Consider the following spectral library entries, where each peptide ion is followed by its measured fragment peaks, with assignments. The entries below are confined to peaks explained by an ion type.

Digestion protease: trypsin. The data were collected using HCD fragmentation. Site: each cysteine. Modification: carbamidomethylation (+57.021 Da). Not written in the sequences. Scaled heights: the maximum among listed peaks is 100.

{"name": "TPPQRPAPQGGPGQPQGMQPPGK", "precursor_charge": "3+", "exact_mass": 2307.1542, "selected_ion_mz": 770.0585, "ms2": [[155.081, 7, "internal GP"], [171.113, 44, "a2"], [199.108, 18, "b2"], [204.134, 7, "y2"], [226.119, 15, "internal PQ"], [283.140, 20, "internal PQG"], [301.187, 29, "y3"], [380.229, 7, "y4-H2O"], [398.240, 100, "y4"], [470.239, 27, "y9(2+)"], [509.272, 6, "y5-NH3"], [542.238, 11, "internal PQGMQ"], [580.319, 7, "b5"], [611.305, 9, "y12(2+)"], [685.352, 25, "b14(2+)"], [704.026, 5, "y21(3+)"], [714.360, 10, "y7"], [736.375, 10, "y22(3+)"], [748.409, 11, "b7"], [764.387, 12, "p-NH3(3+)"], [780.883, 5, "y16(2+)"], [939.471, 54, "y9"], [955.968, 12, "b19(2+)"], [973.518, 7, "b9"], [1030.542, 5, "b10"], [1055.533, 28, "y21(2+)"], [1087.565, 16, "b11"], [1369.698, 14, "b14"]]}
Assignment confidence: 99%

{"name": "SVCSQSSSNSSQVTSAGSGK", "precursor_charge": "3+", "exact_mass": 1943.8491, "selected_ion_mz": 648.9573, "ms2": [[159.113, 71, "a2"], [187.108, 25, "b2"], [204.135, 14, "y2"], [216.098, 17, "internal SQ"], [291.166, 18, "y3"], [347.138, 28, "b3"], [348.188, 21, "y4"], [419.225, 14, "y5"], [506.255, 32, "y6"], [544.218, 7, "b5-H2O"], [562.228, 15, "b5"], [607.305, 100, "y7"], [642.955, 8, "p-H2O(3+)"], [643.288, 18, "p-NH3(3+)"], [692.323, 13, "y15(2+)"], [706.372, 73, "y8"], [834.431, 28, "y9"], [879.880, 14, "y18(2+)"], [921.465, 16, "y10"], [1008.496, 10, "y11"], [1024.398, 8, "b10"], [1122.541, 8, "y12"]]}
Assignment confidence: 99%